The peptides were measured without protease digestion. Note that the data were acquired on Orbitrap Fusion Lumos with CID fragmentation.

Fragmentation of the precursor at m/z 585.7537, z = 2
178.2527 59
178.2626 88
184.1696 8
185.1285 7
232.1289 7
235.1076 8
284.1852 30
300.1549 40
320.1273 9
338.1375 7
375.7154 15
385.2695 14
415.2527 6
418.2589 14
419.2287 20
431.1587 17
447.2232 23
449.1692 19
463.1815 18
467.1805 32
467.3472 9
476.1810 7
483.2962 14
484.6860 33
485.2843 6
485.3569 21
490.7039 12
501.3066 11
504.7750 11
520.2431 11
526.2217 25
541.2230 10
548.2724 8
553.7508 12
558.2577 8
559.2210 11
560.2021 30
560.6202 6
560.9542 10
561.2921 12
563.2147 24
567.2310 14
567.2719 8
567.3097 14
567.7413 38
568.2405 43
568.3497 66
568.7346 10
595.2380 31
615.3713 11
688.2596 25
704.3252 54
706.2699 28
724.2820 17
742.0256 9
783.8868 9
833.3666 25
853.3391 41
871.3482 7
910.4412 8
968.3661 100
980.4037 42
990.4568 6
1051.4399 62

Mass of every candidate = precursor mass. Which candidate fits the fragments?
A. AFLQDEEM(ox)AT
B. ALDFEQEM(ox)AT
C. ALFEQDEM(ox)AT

The peptide is ALDFEQEM(ox)AT (B). The b and y ion matches total 6 for A, 12 for B and 7 for C.

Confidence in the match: near certain
Fragment assignments: 185.13 is b2, 300.15 is b3, 320.13 is y3-H2O, 338.14 is y3, 419.23 is a4, 447.22 is b4, 449.17 is y4-H2O, 467.18 is y4, 476.18 is internal-QEM(ox)A, 553.75 is p-CH4SO 2+, 558.26 is b5-H2O, 595.24 is y5, 704.33 is b6, 706.27 is y6-H2O, 724.28 is y6, 833.37 is b7, 853.34 is y7-H2O, 871.35 is y7, 968.37 is y8-H2O, 980.40 is b8, 1051.44 is b9